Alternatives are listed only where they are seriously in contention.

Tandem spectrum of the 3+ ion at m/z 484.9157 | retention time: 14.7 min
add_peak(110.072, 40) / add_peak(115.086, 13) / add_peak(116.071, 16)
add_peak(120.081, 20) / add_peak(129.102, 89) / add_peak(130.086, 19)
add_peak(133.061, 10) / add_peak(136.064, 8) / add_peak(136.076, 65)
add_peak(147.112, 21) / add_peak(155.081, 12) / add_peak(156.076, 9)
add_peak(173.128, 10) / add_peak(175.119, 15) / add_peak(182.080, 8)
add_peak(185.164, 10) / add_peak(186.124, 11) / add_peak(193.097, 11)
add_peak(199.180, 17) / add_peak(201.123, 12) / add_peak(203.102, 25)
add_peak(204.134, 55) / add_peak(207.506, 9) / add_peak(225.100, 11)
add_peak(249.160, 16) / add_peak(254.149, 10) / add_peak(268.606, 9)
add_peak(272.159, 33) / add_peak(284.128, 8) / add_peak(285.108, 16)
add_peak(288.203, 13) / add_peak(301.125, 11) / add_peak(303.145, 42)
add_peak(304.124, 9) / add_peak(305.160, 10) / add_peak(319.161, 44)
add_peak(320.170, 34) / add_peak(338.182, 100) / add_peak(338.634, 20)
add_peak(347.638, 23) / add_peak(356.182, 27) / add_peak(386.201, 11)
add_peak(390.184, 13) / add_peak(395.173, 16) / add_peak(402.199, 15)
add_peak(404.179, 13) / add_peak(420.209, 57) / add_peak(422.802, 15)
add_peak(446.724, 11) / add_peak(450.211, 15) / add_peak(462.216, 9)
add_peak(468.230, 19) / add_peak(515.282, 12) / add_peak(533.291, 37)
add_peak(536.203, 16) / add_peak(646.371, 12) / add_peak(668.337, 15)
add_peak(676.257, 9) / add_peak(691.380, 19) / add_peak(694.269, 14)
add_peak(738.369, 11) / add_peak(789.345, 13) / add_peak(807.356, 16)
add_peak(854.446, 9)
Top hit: M[Oxidation]NHHASLIITN[Deamidated]GK
Conf.: 45%
Competing matches: M[Oxidation]NHHASLILTN[Deamidated]GK [45%]
The I/L forms fit the peaks equally well.
Assigned peaks (best match): 147.112 (y1), 204.134 (y2), 319.161 (y3), 420.209 (y4), 533.291 (y5), 646.371 (y6), 536.203 (b4), 268.606 (b4++), 304.124 (b5++), 694.269 (b6), 347.638 (b6++), 807.356 (b7), 404.179 (b7++), 129.102 (y1-H2O), 130.086 (y1-NH3), 186.124 (y2-H2O), 402.199 (y4-H2O), 515.282 (y5-H2O), 676.257 (b6-H2O), 338.634 (b6-H2O++), 789.345 (b7-H2O), 395.173 (b7-H2O++), 254.149 (internal ASL-H2O), 272.159 (internal ASL), 110.072 (immonium H)

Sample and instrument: enzyme=trypsin. Spectra were acquired by HCD fragmentation; the instrument was Q Exactive.